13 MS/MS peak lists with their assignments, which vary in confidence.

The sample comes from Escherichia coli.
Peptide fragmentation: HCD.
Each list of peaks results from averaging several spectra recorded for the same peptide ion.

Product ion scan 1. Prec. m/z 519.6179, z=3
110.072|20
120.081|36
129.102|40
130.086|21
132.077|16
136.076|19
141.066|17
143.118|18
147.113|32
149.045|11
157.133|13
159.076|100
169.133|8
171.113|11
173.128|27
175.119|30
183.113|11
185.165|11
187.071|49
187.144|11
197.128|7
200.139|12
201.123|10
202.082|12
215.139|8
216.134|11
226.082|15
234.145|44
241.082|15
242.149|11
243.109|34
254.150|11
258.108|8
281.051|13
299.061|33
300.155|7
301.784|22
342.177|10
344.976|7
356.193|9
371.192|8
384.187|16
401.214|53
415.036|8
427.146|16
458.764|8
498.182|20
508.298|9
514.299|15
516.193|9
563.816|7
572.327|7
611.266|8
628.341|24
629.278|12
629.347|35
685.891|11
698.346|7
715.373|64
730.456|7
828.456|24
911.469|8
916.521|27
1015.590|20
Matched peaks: y1 = 147.113 | y2 = 234.145 | y6 = 730.456 | y8 = 916.521 | y8(2+) = 458.764 | y9 = 1015.590 | y9(2+) = 508.298 | y10(2+) = 572.327 | y11(2+) = 629.347 | y12(2+) = 685.891 | b2 = 187.071 | b3 = 300.155 | y1-H2O = 129.102 | y1-NH3 = 130.086 | y2-H2O = 216.134 | y7-NH3 = 828.456 | y10-NH3(2+) = 563.816 | a2 = 159.076 | int NQV = 342.177 | int INQ = 356.193
Interpretation: DAINQVADRLNISK, confident
Backbone bonds with an ion: 8 of 13
Order not shown by the fragments: D1-A2, A7-D8, R9-I12

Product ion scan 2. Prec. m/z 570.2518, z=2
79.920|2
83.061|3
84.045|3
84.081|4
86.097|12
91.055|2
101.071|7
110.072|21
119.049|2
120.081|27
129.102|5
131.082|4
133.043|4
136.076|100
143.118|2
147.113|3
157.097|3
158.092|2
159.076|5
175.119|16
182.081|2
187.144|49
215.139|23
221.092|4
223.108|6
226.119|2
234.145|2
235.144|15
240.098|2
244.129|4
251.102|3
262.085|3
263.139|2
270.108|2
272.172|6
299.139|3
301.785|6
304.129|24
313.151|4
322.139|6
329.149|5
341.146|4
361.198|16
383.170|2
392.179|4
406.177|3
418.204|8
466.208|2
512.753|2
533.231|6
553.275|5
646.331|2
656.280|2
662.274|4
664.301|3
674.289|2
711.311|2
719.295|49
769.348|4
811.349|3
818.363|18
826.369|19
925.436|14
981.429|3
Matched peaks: y1 = 175.119 | y3 = 418.204 | y4 = 533.231 | y5 = 662.274 | y6 = 719.295 | y7 = 818.363 | y8 = 981.429 | b2 = 159.076 | b3 = 322.139 | y1-NH3 = 158.092 | b3-H2O = 304.129 | a2 = 131.082 | int VG-CO = 129.102 | int VG = 157.097 | int SY-CO = 223.108 | int YV-CO = 235.144 | int SY = 251.102 | int YV = 263.139 | E-H2O immonium = 84.045 | Y immonium = 136.076
Interpretation: ASYVGEDNER, confident
Backbone bonds with an ion: 7 of 9
Order not shown by the fragments: A1-S2, N8-E9

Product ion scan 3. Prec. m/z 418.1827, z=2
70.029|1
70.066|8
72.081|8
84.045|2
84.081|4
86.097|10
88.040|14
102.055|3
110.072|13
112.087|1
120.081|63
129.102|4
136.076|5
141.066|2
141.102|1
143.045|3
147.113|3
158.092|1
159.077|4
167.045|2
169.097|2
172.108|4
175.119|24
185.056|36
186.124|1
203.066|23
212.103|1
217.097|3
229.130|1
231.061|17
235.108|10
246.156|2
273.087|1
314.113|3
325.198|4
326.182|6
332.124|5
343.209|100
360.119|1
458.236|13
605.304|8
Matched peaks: y1 = 175.119 | y2 = 246.156 | y3 = 343.209 | y4 = 458.236 | y5 = 605.304 | b2 = 231.061 | y1-NH3 = 158.092 | y2-NH3 = 229.130 | y3-H2O = 325.198 | y3-NH3 = 326.182 | b3-H2O = 360.119 | a1 = 88.040 | a2 = 203.066 | int PA-CO = 141.102 | int PA = 169.097 | P immonium = 70.066 | R-NH3 immonium = 112.087 | F immonium = 120.081
Interpretation: DDFDPAR, confident
Backbone bonds with an ion: 5 of 6
Order not shown by the fragments: none

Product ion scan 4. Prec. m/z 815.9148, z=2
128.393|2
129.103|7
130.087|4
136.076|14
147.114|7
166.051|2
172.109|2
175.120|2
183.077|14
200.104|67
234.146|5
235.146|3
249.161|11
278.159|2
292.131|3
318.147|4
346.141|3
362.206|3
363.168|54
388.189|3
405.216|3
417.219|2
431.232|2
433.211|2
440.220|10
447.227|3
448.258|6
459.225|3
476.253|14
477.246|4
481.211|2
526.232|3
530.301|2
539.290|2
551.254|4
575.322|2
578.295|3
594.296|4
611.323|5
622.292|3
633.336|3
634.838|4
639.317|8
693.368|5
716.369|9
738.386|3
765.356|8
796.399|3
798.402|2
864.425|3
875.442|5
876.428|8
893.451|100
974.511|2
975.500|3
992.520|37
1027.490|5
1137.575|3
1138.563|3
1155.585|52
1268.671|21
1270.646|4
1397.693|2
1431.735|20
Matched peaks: y1 = 147.114 | y2 = 234.146 | y3 = 362.206 | y5 = 633.336 | y6 = 796.399 | y7 = 893.451 | y7(2+) = 447.227 | y8 = 992.520 | y9 = 1155.585 | y9(2+) = 578.295 | y10 = 1268.671 | y10(2+) = 634.838 | y11 = 1431.735 | y11(2+) = 716.369 | b2 = 200.104 | b3 = 363.168 | b4 = 476.253 | b5 = 639.317 | b6 = 738.386 | b11 = 1397.693 | y1-H2O = 129.103 | y1-NH3 = 130.087 | y7-H2O = 875.442 | y7-NH3 = 876.428 | y8-H2O = 974.511 | y8-NH3 = 975.500 | y9-NH3 = 1138.563 | b2-NH3 = 183.077 | b3-NH3 = 346.141 | b4-NH3 = 459.225 | b5-NH3 = 622.292 | b9-NH3 = 1137.575 | a2 = 172.109 | a4 = 448.258 | a5 = 611.323 | int QY = 292.131 | int QYL = 405.216 | int YLY = 440.220 | int YLYV = 539.290 | Y immonium = 136.076
Interpretation: AQYLYVPYRDQSK, confident
Backbone bonds with an ion: 10 of 12
Order not shown by the fragments: A1-Q2, R9-D10

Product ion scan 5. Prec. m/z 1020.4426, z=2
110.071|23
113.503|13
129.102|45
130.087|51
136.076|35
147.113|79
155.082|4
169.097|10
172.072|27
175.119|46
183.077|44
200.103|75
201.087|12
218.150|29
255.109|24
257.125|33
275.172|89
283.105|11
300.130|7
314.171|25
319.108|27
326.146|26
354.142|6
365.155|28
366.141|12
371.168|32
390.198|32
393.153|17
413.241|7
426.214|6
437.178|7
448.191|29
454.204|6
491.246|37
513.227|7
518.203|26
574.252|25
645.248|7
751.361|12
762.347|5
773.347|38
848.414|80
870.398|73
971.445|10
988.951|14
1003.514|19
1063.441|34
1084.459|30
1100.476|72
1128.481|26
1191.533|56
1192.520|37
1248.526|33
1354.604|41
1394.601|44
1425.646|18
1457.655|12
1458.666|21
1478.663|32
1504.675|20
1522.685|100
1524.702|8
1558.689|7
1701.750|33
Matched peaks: y1 = 147.113 | y2 = 218.150 | y3 = 275.172 | y5 = 513.227 | y7 = 773.347 | y8 = 870.398 | y9 = 971.445 | y11 = 1191.533 | y12 = 1354.604 | y14 = 1522.685 | b2 = 200.103 | b3 = 257.125 | b4 = 371.168 | b5 = 518.203 | y1-H2O = 129.102 | y1-NH3 = 130.087 | y14-H2O = 1504.675 | b2-NH3 = 183.077 | b4-NH3 = 354.142 | b5-CH4SO = 454.204 | int PA = 169.097 | int GN = 172.072 | int QGN = 300.130 | int GNM[Oxidation] = 319.108 | Y immonium = 136.076 | y11 M+1 = 1192.520
Interpretation: AQGNM[Oxidation]PAYGYTPPYTDGAK, carrying a sodium ion in place of a proton (+21.982 Da) at an undetermined site, confident

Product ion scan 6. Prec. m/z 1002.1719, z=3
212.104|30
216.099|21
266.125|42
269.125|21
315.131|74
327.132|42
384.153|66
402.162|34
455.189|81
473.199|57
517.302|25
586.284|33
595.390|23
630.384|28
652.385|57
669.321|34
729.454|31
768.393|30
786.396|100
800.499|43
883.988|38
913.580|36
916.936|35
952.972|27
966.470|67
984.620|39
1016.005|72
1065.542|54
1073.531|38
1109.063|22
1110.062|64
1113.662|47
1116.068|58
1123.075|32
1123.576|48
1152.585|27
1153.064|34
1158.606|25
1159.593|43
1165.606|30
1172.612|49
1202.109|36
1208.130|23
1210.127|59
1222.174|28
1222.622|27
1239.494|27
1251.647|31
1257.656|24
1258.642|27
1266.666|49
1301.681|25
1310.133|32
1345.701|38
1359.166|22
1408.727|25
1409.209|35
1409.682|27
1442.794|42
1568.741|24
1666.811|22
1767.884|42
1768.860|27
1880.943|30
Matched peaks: y6 = 652.385 | y20(2+) = 1110.062 | y21(2+) = 1159.593 | y22(2+) = 1210.127 | y23(2+) = 1266.666 | y25(2+) = 1345.701 | b3 = 315.131 | b4 = 402.162 | b5 = 473.199 | b6 = 586.284 | b8 = 786.396 | b25(2+) = 1359.166 | y23-H2O(2+) = 1257.656 | b4-H2O = 384.153 | b5-H2O = 455.189 | b7-H2O = 669.321 | b8-H2O = 768.393
Interpretation: DAQSALTVSETTFGRDFNEALVHQVVVA, probable
Backbone bonds with an ion: 8 of 27
Order not shown by the fragments: D1-Q3, S9-V22, H23-V25, V26-A28

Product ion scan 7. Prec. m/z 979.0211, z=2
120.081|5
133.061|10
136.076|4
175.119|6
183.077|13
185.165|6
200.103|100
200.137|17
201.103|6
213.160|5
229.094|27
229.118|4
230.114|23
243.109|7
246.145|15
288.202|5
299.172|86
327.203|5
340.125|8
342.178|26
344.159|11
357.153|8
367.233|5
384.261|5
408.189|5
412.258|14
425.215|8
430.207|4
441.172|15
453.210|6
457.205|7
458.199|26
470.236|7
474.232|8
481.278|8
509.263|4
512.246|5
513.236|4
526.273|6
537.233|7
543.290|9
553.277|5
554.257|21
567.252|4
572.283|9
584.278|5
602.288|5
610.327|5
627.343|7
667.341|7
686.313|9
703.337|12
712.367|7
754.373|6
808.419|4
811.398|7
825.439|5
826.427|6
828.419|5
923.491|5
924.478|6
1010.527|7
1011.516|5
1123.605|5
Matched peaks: y1 = 133.061 | y2 = 246.145 | y4 = 474.232 | y5 = 602.288 | y6 = 703.337 | b2 = 200.103 | b3 = 299.172 | b4 = 412.258 | b6 = 627.343 | b8 = 828.419 | y2-NH3 = 229.118 | y3-H2O = 342.178 | y4-NH3 = 457.205 | y6-NH3 = 686.313 | b2-NH3 = 183.077 | b6-NH3 = 610.327 | b8-NH3 = 811.398 | b9-H2O = 923.491 | b9-NH3 = 924.478 | b10-H2O = 1010.527 | b10-NH3 = 1011.516 | b11-H2O = 1123.605 | a4 = 384.261 | int VI-CO = 185.165 | int VI = 213.160 | int NN = 229.094 | int TQ = 230.114 | int QN = 243.109 | int VIN = 327.203 | int TQN = 344.159 | int QNN = 357.153 | int TQNN = 458.199 | int QNNI = 470.236 | b2 M+1 = 201.103
Interpretation: AQVINTNSLSLITQNNIN, confident
Backbone bonds with an ion: 10 of 17
Order not shown by the fragments: A1-Q2, N5-T6, N7-S8, L9-I12

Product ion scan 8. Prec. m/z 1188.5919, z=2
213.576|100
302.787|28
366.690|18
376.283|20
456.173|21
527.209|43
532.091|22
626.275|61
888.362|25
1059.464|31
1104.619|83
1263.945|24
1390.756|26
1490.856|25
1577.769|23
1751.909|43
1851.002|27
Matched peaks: y10 = 1104.619 | b4 = 456.173 | b5 = 527.209 | b6 = 626.275 | b8 = 888.362
Interpretation: C[Carbamidomethyl]THGAVFDVAVDIRPNSVSFGK, possible

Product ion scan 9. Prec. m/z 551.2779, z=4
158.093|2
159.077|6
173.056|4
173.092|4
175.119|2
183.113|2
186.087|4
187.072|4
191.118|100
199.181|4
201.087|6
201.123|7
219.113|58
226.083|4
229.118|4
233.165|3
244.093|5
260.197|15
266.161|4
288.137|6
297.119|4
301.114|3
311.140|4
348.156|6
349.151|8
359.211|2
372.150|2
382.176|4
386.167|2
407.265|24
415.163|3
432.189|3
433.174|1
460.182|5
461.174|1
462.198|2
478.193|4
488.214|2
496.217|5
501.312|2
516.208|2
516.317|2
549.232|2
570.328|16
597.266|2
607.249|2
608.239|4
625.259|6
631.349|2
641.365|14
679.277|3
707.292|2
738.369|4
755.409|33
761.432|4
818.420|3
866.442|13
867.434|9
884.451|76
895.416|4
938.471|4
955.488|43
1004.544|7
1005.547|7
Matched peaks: y2 = 260.197 | y3 = 407.265 | y4 = 570.328 | y5 = 641.365 | y6 = 755.409 | y7 = 884.451 | y8 = 955.488 | b2 = 229.118 | y7-H2O = 866.442 | a2 = 201.123 | int NA-CO = 158.093 | int SA = 159.077 | int AE-CO = 173.092 | int NA = 186.087 | int FA-CO = 191.118 | int AE = 201.087 | int FA = 219.113 | int EN-H2O = 226.083 | int EN = 244.093 | int YF = 311.140 | int FAE = 348.156 | int NAY = 349.151 | int AYF = 382.176 | int AENA = 386.167 | int FAEN = 462.198 | int ENAY = 478.193 | int NAYF = 496.217 | y7-H2O M+1 = 867.434
Interpretation: DIPVVM[Oxidation]DSARFAENAYFIK, probable
Backbone bonds with an ion: 8 of 18
Order not shown by the fragments: D1-I2, P3-F11, I18-K19

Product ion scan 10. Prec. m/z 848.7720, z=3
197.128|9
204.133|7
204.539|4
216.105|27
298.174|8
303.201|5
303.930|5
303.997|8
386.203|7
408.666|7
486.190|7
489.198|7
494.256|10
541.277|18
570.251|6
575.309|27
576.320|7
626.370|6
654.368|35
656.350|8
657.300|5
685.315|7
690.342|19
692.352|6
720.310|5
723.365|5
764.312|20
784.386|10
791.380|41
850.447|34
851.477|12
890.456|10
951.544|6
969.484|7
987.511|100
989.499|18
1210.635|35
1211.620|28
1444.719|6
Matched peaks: y2 = 204.133 | y3 = 303.201 | y7 = 575.309 | y8 = 690.342 | y9 = 791.380 | y10 = 890.456 | y11 = 987.511 | y11(2+) = 494.256 | b6 = 541.277 | b7 = 654.368 | b10 = 951.544 | b13 = 1210.635 | b15 = 1444.719 | y11-H2O = 969.484 | a7 = 626.370 | int PV = 197.128 | int PVT = 298.174 | y7 M+1 = 576.320 | b13 M+1 = 1211.620
Interpretation: APAGMILPVTSGDYAIPVTN[Deamidated]GSGAVGK, probable
Backbone bonds with an ion: 12 of 26
Order not shown by the fragments: A1-I6, P8-T10, S11-D13, Y14-A15, G21-A24, G26-K27

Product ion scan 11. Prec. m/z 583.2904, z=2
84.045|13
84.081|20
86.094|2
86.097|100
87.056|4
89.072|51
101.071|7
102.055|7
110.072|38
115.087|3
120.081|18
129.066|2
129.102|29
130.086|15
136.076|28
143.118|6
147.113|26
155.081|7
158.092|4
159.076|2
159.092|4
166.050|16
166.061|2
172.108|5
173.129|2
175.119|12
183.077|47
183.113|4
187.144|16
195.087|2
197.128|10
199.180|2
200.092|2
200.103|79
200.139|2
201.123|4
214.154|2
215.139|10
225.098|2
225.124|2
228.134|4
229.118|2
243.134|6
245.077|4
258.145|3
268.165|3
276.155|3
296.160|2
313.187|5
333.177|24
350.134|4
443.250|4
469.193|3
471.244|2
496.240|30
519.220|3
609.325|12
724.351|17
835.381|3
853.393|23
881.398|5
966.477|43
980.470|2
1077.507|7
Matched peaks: y1 = 147.113 | y2 = 276.155 | y3 = 333.177 | y4 = 496.240 | y5 = 609.325 | y6 = 724.351 | y7 = 853.393 | y8 = 966.477 | b2 = 200.103 | b3 = 313.187 | y1-H2O = 129.102 | y1-NH3 = 130.086 | y2-H2O = 258.145 | y7-H2O = 835.381 | y9-NH3 = 1077.507 | b2-NH3 = 183.077 | b3-NH3 = 296.160 | a2 = 172.108 | int DI-CO = 201.123 | int LE-CO = 215.139 | int LE-H2O = 225.124 | int DI = 229.118 | int LE = 243.134 | int ED = 245.077 | int YGE = 350.134 | int LEDI = 471.244 | E-H2O immonium = 84.045 | K-NH3 immonium = 84.081 | L/I immonium = 86.097 | Q immonium = 101.071 | E immonium = 102.055 | Y immonium = 136.076
Interpretation: AQLEDIYGEK, confident
Backbone bonds with an ion: 8 of 9
Order not shown by the fragments: A1-Q2

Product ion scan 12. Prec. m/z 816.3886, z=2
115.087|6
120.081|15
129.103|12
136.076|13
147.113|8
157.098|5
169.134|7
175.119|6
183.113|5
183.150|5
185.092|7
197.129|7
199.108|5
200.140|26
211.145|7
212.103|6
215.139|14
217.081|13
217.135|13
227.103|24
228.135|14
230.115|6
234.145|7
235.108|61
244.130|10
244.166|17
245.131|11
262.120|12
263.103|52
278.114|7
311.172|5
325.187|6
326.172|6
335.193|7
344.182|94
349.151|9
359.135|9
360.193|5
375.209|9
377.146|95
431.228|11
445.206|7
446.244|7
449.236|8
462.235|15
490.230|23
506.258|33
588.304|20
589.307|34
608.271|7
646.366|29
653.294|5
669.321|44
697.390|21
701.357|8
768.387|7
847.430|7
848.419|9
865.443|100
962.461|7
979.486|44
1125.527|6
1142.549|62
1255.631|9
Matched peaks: y1 = 147.113 | y2 = 234.145 | y3 = 335.193 | y4 = 449.236 | y5 = 506.258 | y6 = 669.321 | y7 = 768.387 | y8 = 865.443 | y9 = 979.486 | y10 = 1142.549 | y11 = 1255.631 | b2 = 263.103 | b3 = 377.146 | b4 = 490.230 | b5 = 653.294 | y1-H2O = 129.103 | y4-H2O = 431.228 | y8-H2O = 847.430 | y8-NH3 = 848.419 | y9-NH3 = 962.461 | y10-NH3 = 1125.527 | b3-H2O = 359.135 | a2 = 235.108 | a3 = 349.151 | a4 = 462.235 | int PV-CO = 169.134 | int PV = 197.129 | int NI-CO = 200.140 | int NP = 212.103 | int NI = 228.135 | int FN = 262.120 | int YN = 278.114 | int NPV = 311.172 | int PVY = 360.193 | int FNI = 375.209 | F immonium = 120.081 | Y immonium = 136.076
Interpretation: DFNIYNPVYGNTSK, confident
Backbone bonds with an ion: 12 of 13
Order not shown by the fragments: D1-F2

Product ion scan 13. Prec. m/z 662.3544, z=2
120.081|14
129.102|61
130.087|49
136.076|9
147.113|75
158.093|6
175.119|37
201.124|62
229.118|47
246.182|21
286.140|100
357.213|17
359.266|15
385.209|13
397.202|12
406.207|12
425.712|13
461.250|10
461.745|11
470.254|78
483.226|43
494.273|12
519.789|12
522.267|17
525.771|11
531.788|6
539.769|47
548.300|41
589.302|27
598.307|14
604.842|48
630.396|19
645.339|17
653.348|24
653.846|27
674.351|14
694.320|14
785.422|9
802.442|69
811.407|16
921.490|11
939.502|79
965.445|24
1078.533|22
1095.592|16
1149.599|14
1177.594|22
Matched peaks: y1 = 147.113 | y2 = 246.182 | y3 = 359.266 | y5 = 630.396 | y7 = 802.442 | y8 = 939.502 | y8(2+) = 470.254 | y9(2+) = 519.789 | y10 = 1095.592 | y10(2+) = 548.300 | y11(2+) = 604.842 | b2 = 229.118 | b3 = 286.140 | b4 = 385.209 | b5 = 522.267 | b7 = 694.320 | b8(2+) = 425.712 | b9 = 965.445 | b9(2+) = 483.226 | b10 = 1078.533 | b10(2+) = 539.769 | b11 = 1177.594 | b11(2+) = 589.302 | y1-H2O = 129.102 | y1-NH3 = 130.087 | y7-NH3 = 785.422 | y8-H2O = 921.490 | y8-H2O(2+) = 461.250 | y8-NH3(2+) = 461.745 | a2 = 201.124 | a4 = 357.213 | a5 = 494.273 | a11 = 1149.599 | parent-H2O(2+) = 653.348 | parent-NH3(2+) = 653.846
Interpretation: DLGVHGDRDLVK, confident
Backbone bonds with an ion: 10 of 11
Order not shown by the fragments: G6-D7